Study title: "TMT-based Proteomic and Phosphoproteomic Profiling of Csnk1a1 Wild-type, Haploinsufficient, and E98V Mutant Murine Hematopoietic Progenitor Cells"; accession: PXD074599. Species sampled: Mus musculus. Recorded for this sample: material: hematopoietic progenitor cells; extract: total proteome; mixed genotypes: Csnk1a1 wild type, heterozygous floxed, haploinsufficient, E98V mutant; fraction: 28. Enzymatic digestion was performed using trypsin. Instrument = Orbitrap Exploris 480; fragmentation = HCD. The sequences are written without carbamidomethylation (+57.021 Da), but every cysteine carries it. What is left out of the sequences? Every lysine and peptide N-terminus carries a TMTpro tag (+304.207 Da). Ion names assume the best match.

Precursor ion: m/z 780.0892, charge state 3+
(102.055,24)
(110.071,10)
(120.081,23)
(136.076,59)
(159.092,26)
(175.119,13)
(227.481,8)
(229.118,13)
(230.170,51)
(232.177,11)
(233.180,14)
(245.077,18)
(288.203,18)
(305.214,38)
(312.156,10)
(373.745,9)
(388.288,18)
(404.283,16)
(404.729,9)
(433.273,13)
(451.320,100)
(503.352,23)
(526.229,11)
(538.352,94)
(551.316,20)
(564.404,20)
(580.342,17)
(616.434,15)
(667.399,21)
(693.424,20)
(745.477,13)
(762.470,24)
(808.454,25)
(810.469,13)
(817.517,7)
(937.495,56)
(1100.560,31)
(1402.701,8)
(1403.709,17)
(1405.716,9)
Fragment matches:
451.320: y1
564.404: y2
810.469: y4
433.273: b1
580.342: b2
693.424: b3
808.454: b4
937.495: b5
1100.560: b6
229.118: int ID
245.077: int DE
102.055: E immonium
120.081: F immonium
136.076: Y immonium
305.214: cleaved tag
Candidate: QFIDEYVETVDMLK - 0.99
Modifications: only the fixed ones | Elemental formula: C94[13C]14H170N18[15N]4O32S | Theoretical neutral mass: 2337.2423 Da | Error: +1.5 ppm | Backbone bonds with an ion: 9 of 13 | Source protein: Phosphoinositide 3-kinase adapter protein 1 (Pik3ap1, Q9EQ32) | Position in protein: 390-403 | Protein's organism: Mus musculus | Order not shown by the fragments: V7-V10, D11-M12